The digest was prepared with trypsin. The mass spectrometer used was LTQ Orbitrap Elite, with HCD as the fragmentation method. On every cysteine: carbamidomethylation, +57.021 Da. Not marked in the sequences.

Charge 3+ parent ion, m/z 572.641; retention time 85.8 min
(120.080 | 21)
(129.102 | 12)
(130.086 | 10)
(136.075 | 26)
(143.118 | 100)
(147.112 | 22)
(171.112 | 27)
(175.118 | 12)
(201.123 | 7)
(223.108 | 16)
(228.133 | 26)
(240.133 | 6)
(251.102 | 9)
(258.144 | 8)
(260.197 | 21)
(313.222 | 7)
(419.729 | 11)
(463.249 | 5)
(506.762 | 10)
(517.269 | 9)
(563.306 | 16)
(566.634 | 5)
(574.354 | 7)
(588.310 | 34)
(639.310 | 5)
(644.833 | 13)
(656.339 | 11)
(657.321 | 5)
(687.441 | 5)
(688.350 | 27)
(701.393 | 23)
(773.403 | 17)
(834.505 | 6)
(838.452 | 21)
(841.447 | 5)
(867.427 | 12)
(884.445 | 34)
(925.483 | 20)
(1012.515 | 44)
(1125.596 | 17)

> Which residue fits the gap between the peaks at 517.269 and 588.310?
The residue mass of alanine (A) is 71.037, which matches the gap of 71.041.

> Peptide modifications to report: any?
Modifications to report: none.

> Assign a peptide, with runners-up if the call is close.
1. GLGLSYLSSHIANVER	99%

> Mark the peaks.
136.075 immonium Y
143.118 a2
171.112 b2
175.118 y1
201.123 LS internal
223.108 SY-CO internal
228.133 b3
240.133 GLS-H2O internal
251.102 SY internal
258.144 GLS internal
419.729 y7++
463.249 y8++
506.762 y9++
517.269 y4
563.306 y10++
566.634 precursor-H2O+++
588.310 y5
644.833 y11++
688.350 y12++
701.393 y6
773.403 y14++
838.452 y7
925.483 y8
1012.515 y9
1125.596 y10

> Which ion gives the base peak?
m/z 143.118 = a2; the first 2 residues (GL), charge 1+, minus CO.

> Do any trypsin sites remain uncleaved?
No.